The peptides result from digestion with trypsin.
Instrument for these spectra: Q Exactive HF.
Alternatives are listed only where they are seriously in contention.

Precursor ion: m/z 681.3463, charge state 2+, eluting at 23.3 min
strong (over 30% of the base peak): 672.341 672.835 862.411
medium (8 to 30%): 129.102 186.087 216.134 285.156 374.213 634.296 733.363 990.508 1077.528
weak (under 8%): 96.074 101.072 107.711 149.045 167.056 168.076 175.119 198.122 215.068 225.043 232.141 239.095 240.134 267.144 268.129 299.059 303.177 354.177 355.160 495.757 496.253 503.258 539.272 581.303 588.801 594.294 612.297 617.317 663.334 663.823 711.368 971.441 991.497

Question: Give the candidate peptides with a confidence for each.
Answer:
* QGVSKEVMEAAGR: confident

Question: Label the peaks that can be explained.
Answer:
101.072,a1
168.076,b2-H2O
175.119,y1
186.087,b2
198.122,internal SK-H2O
216.134,internal SK
232.141,y2
267.144,b3-H2O
268.129,b3-NH3
285.156,b3
303.177,y3
354.177,b4-H2O
355.160,b4-NH3
374.213,y4
495.757,y9++
503.258,y5
539.272,y10++
588.801,y11++
594.294,b12++
612.297,b6-NH3
617.317,y12++
634.296,y6
672.341,precursor-H2O++
672.835,precursor-NH3++
711.368,b7-NH3
733.363,y7
862.411,y8
971.441,b9-NH3
990.508,y9
1077.528,y10